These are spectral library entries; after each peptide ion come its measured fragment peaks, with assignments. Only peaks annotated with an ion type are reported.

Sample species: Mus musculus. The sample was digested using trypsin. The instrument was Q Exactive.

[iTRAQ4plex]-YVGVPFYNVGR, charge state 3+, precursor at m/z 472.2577
120.081(222) = F immonium, 136.076(999) = Y immonium
145.108(325) = tag ion, 158.092(155) = y1-17
175.119(513) = y1, 215.113(73) = y2-17
232.141(96) = y2, 280.179(53) = a1
308.173(204) = b1, 314.182(48) = y3-17
331.209(101) = y3, 407.241(87) = b2
425.181(61) = int FYN, 428.225(101) = y4-17
445.251(334) = y4, 464.262(804) = b3
535.337(210) = a4, 563.331(553) = b4
591.287(39) = y5-17, 608.315(590) = y5
738.359(44) = y6-17, 755.383(329) = y6
852.435(95) = y7
Certainty: high

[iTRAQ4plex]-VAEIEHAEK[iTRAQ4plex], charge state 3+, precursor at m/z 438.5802
102.055(95) = E immonium, 110.072(999) = H immonium
145.108(239) = tag ion, 173.093(36) = int AE-28
181.109(54) = int HA-28, 201.088(65) = int AE
209.104(90) = int HA, 215.140(33) = int EI-28
216.183(77) = a1, 239.115(14) = int EH-28
243.134(19) = int EI, 244.178(153) = b1
249.099(79) = int EH-18, 267.109(68) = int EH
274.188(21) = y1-17, 291.216(629) = y1
305.676(14) = y4-18^2, 314.173(14) = int AEI
314.681(200) = y4^2, 315.216(116) = b2
320.136(48) = int EHA-18, 338.147(29) = int EHA
370.197(32) = y5-18^2, 379.205(20) = y5^2
380.193(14) = int IEH, 402.248(240) = y2-18
412.227(86) = b6^2, 416.264(140) = a3
420.259(381) = y2, 435.745(11) = y6^2
444.259(897) = b3, 473.285(21) = y3-18
491.296(664) = y3, 529.349(67) = a4
535.786(13) = y8^2, 557.343(238) = b4
628.356(102) = y4, 658.392(24) = a5
686.387(195) = b5, 739.389(30) = y5-18
757.400(32) = y5
Certainty: high

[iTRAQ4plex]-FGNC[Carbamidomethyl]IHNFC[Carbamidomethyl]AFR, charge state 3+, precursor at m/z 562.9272
110.071(999) = H immonium, 120.081(278) = F immonium
133.043(244) = C(cam) immonium, 145.109(279) = tag ion
158.093(107) = y1-17, 175.119(417) = y1
232.075(48) = int C[Carbamidomethyl]A, 234.124(80) = int NF-28
252.109(130) = int HN, 262.119(55) = int NF
292.178(83) = b1, 305.161(104) = y2-17
322.187(80) = y2, 332.103(42) = int GNC[Carbamidomethyl]
349.200(50) = b2, 376.199(55) = y3-17
379.144(74) = int FC[Carbamidomethyl]A, 388.163(33) = int NC[Carbamidomethyl]I
393.225(104) = y3, 422.150(67) = int NFC[Carbamidomethyl]
435.246(59) = a3, 437.212(125) = b6^2
463.242(506) = b3, 467.704(40) = y7-17^2
476.217(127) = y7^2, 494.233(165) = b7^2
536.230(69) = y4-17, 553.256(243) = y4
567.768(70) = b8^2, 595.279(342) = a4
606.249(40) = b4-17, 623.274(695) = b4
683.299(35) = b10^2, 700.325(441) = y5
708.362(154) = a5, 736.358(241) = b5
797.341(167) = y6-17, 814.367(830) = y6
934.401(117) = y7-17, 951.426(472) = y7
1064.512(54) = y8
Certainty: high

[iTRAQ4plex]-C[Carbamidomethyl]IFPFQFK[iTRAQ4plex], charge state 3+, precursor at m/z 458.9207
101.071(80) = Q immonium, 120.081(999) = F immonium
145.108(242) = tag ion, 217.133(125) = int FP-28
245.128(44) = int FP, 276.134(25) = int FQ
277.145(98) = a1, 291.215(921) = y1
305.140(511) = b1, 373.188(24) = int PFQ
390.229(125) = a2, 418.224(792) = b2
438.283(614) = y2, 537.298(254) = a3
548.332(100) = y3-18, 549.315(393) = y3-17
565.293(869) = b3, 566.342(73) = y3
713.412(51) = y4
Certainty: high